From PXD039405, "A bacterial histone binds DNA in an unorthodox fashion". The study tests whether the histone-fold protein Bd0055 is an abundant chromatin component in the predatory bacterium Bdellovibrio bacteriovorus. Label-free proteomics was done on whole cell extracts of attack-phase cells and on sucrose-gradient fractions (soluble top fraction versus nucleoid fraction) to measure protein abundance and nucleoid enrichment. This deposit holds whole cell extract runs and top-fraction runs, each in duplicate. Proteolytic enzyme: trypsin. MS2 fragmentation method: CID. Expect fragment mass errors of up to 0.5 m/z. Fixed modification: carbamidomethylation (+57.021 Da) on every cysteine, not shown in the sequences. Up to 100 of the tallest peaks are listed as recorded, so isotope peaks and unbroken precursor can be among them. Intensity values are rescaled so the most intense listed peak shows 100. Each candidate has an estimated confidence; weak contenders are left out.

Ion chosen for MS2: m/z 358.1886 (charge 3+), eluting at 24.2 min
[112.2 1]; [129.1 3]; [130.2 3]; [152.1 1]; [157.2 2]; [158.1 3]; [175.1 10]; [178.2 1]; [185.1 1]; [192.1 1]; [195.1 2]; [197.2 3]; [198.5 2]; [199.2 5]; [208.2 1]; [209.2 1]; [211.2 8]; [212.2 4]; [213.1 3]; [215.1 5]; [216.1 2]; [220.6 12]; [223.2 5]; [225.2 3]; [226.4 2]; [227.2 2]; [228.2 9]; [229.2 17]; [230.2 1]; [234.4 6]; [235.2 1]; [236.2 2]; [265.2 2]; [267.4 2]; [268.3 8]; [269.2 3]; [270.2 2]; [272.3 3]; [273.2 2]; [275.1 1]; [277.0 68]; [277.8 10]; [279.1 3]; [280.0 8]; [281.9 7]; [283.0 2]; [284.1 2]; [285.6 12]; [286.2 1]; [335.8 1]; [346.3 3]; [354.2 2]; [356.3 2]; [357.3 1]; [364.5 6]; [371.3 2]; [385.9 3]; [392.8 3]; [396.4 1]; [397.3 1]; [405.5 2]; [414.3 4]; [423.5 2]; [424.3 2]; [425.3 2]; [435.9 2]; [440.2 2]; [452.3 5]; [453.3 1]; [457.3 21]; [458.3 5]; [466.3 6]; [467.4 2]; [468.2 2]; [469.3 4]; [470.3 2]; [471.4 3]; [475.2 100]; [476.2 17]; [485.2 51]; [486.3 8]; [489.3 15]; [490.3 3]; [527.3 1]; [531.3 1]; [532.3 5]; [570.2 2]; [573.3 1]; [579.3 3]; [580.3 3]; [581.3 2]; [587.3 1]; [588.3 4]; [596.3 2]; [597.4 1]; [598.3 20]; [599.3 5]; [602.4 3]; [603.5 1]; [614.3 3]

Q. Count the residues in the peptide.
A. The peptide has 9 residues.

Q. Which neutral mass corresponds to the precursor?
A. 1071.544 Da, calculated as (m/z − 1.00728) × 3.

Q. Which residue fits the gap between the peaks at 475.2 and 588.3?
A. The separation is 113.1, consistent with leucine or isoleucine (L/I) at residue mass 113.1.

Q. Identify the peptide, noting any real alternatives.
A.
1. ARQELEGNR (0.99)

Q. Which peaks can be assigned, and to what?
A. 475.2: y4 | 485.2: b4 | 457.3: y4-H2O or a4 | 598.3: b5 | 476.2: y4 isotope | 229.2: y4-H2O++ | 285.6: y5-H2O++ | 175.1: y1 | 228.2: b2 | 486.3: b4 isotope | 599.3: b5 isotope | 588.3: y5 | 346.3: y3

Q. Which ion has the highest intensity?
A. mz=475.2; ion=y4; description=the last 4 residues (EGNR), charge 1+